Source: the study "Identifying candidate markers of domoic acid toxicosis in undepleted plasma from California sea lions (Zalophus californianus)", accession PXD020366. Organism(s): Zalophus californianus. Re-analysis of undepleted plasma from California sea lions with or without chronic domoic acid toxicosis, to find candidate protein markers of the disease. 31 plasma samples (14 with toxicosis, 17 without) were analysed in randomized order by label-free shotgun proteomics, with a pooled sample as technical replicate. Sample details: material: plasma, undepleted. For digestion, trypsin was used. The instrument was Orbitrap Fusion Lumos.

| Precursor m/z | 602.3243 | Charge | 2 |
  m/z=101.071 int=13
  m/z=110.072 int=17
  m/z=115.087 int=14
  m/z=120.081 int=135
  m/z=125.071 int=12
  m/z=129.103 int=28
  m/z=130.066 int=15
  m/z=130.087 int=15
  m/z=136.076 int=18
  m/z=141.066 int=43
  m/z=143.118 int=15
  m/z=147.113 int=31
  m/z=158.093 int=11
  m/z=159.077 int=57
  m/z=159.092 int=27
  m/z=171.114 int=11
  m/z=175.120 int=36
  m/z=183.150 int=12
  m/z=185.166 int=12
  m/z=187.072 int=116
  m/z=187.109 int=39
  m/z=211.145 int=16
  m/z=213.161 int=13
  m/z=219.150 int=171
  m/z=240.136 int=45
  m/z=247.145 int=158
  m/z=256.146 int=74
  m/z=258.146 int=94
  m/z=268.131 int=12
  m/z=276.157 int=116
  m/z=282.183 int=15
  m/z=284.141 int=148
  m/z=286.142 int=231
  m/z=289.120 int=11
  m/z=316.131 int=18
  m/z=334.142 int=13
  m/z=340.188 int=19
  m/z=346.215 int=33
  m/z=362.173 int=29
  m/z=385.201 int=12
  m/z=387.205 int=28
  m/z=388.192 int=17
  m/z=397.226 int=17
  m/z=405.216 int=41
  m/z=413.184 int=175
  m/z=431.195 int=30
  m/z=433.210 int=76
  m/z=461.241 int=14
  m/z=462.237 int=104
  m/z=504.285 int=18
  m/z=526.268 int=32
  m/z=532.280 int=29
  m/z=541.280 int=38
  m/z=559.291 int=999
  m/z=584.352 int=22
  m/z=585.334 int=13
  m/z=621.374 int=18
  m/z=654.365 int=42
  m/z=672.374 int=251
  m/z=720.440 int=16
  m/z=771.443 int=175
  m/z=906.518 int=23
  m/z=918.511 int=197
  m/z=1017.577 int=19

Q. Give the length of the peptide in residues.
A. A total of 10 residues.

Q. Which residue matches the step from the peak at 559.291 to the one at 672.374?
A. Observed 113.083, residue mass 113.084, matched to leucine or isoleucine (L/I).

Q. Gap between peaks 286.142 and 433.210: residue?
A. Here the gap is 147.068, a match for phenylalanine (F) with its residue mass of 147.068.

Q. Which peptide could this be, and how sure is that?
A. {"ADVFVIPWEK": "99%"}

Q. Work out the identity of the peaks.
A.
120.081,immonium F
129.103,y1-H2O
130.087,y1-NH3
147.113,y1
159.077,a2
159.092,immonium W
183.150,internal IP-CO
185.166,internal VI-CO
187.072,b2
211.145,internal IP
213.161,internal VI
219.150,internal VF-CO
247.145,internal VF
256.146,internal PW-CO
258.146,a3
268.131,b3-H2O
276.157,y2
284.141,internal PW
286.142,b3
316.131,internal WE
346.215,internal VFV
362.173,internal DVF
397.226,internal IPW
405.216,a4
413.184,internal PWE
433.210,b4
461.241,internal DVFV
462.237,y3
504.285,a5
526.268,internal IPWE
532.280,b5
541.280,y4-H2O
559.291,y4
654.365,y5-H2O
672.374,y5
771.443,y6
918.511,y7
1017.577,y8